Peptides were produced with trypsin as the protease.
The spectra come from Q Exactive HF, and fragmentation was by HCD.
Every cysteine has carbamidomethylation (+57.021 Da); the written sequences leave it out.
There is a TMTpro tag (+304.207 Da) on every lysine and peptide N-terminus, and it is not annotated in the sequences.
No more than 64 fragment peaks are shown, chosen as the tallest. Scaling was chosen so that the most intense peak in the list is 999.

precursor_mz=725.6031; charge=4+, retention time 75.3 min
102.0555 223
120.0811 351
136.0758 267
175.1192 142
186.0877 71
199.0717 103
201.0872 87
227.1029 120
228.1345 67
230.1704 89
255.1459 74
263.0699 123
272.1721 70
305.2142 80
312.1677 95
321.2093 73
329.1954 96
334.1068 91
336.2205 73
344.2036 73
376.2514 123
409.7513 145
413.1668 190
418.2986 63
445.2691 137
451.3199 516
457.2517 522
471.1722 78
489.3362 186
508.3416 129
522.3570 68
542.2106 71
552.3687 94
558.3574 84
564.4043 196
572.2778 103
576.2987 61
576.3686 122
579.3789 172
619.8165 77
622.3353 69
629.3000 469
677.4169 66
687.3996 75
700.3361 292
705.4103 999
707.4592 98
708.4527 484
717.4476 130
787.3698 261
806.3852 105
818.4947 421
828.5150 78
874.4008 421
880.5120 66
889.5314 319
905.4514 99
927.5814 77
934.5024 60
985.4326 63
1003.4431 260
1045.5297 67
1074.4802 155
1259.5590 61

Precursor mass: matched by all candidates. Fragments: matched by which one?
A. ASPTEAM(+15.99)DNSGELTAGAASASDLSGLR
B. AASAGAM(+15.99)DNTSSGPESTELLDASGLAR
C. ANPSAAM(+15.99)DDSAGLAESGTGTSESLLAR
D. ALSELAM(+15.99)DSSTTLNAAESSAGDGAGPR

The answer is D. Matched b and y ion counts: 3 for A, 2 for B, 2 for C and 18 for D.

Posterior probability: 99%
Peak assignments:
175.1192  y1
272.1721  y2
329.1954  y3
457.2517  y5
572.2778  y6
629.3000  y7
700.3361  y8
787.3698  y9
874.4008  y10
1003.4431  y11
1074.4802  y12
1259.5590  y14
376.2514  b1
489.3362  b2
576.3686  b3
705.4103  b4
818.4947  b5
889.5314  b6
255.1459  y2-17
312.1677  y3-17
985.4326  y11-18
558.3574  b3-18
687.3996  b4-18
677.4169  a4
186.0877  internal-NA
201.0872  internal-AE
228.1345  internal-LN
263.0699  internal-M(+15.99)D
334.1068  internal-AM(+15.99)D
102.0555  Imm-E
305.2142  cleaved tag